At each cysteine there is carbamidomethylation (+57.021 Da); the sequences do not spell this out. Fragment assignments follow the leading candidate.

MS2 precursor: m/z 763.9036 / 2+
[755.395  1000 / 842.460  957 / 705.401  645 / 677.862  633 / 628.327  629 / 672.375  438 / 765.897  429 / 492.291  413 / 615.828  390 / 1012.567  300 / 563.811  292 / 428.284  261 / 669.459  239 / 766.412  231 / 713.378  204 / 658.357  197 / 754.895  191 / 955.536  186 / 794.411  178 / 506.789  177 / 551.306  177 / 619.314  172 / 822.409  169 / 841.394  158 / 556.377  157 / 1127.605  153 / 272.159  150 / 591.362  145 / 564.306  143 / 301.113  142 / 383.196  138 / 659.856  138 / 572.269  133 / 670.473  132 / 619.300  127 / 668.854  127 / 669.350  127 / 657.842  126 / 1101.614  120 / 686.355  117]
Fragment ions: 492.291 [y4], 591.362 [y5], 705.401 [y6], 842.460 [y7], 955.536 [y8], 1012.567 [y9], 506.789 [y9^2+], 563.811 [y10^2+], 628.327 [y11^2+], 677.862 [y12^2+], 713.378 [y13^2+], 272.159 [b3], 572.269 [b6], 822.409 [b8], 619.314 [y11-18^2+], 668.854 [y12-18^2+], 669.350 [y12-17^2+], 383.196 [b4-18], 794.411 [a8], 754.895 [precursor-18^2+], 755.395 [precursor-17^2+], 301.113 [internal ENG]
Top hit: TAVENGLHNVAFVR [99%]
Chemical formula: C67H107N21O20
Bonds covered: 10 of 13
Source protein: tRNA (guanine-N(7)-)-methyltransferase (trmB, A0ABY0L841)
Location: 116-129
Measured neutral mass: 1525.793 Da
Order taken from the database: A11-R14

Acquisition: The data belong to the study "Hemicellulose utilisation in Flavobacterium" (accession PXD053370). In terms of species, the sample is from Flavobacterium sp. F52. Recorded for this sample: strain: DSM2064 (UW101); material: whole cells; medium: minimal A medium with glucose. Protease for the digest: trypsin. Instrument = Orbitrap Fusion.